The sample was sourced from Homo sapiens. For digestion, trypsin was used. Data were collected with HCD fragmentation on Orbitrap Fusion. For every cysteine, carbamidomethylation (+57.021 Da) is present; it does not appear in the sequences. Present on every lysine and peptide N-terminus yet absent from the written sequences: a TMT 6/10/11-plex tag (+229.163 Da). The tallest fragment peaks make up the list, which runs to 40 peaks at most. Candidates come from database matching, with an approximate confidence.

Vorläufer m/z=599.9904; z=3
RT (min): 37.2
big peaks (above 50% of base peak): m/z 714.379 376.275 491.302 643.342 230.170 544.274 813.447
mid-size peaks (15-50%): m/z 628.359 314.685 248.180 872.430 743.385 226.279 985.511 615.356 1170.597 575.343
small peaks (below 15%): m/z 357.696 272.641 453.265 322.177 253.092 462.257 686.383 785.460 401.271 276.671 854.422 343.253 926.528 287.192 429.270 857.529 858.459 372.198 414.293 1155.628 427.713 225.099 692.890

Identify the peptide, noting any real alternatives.
GPCVAVLEDHDK
Match probability: 0.99

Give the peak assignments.
y(1)	376.275
y(2)	491.302
y(3)	628.359
y(3)++	314.685
y(4)	743.385
y(4)++	372.198
y(5)	872.430
y(6)	985.511
y(8)	1155.628
b(1)	287.192
b(3)	544.274
b(4)	643.342
b(5)	714.379
b(6)	813.447
b(7)	926.528
b(9)	1170.597
y(5)-H2O	854.422
y(5)-H2O++	427.713
a(5)	686.383
int. DH-CO	225.099
int. DH	253.092
intact tag	230.170

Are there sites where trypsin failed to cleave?
Missed sites: 0.

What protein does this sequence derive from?
MTOR-associated protein MEAK7 (MEAK7, Q6P9B6), residues 290 to 301.